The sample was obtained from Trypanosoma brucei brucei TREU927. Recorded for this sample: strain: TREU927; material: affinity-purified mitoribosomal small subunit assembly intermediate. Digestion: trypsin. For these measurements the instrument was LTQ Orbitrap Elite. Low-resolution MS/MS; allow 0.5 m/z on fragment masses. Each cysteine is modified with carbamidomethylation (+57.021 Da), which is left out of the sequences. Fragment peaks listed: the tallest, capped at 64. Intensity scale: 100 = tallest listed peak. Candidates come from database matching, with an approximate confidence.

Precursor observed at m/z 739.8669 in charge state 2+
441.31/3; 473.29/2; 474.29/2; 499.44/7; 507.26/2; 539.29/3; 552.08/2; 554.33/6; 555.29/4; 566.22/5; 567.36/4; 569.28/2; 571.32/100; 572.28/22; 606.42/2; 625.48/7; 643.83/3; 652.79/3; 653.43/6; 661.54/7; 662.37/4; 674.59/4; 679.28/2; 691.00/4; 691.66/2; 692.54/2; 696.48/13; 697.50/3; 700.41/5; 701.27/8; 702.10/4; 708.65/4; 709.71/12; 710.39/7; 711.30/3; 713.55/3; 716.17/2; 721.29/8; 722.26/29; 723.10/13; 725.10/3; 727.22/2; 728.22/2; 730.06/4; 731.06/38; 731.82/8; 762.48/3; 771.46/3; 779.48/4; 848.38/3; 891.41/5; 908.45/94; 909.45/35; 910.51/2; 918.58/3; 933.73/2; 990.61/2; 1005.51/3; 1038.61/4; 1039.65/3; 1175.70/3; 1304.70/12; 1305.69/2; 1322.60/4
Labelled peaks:
y3 +HER: 441.31
y4 +Q: 569.28
y5 +M: 700.41
y6 +A: 771.46
y7 +H: 908.45
y11: 1322.60
b5: 571.32
b7 +HA: 779.48
b9 +MQ: 1038.61
b10 +H: 1175.70
b11 +E: 1304.70
y7-NH3: 891.41
y8-H2O: 1005.51
b5-NH3: 554.33
b7-NH3: 762.48
parent-H2O^2+: 731.06
b5 13C: 572.28
y7 13C: 909.45
b9 13C: 1039.65
Putative IDs:
  RSVLDHAMQHER [0.99]
Molecular formula: C60H99N23O19S
Cleavages seen: 8 of 11
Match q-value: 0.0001
Protein: Uncharacterized protein (Tb07.13M20.300, Q57YB5)
Protein positions: 934-945
Measured neutral mass: 1477.719 Da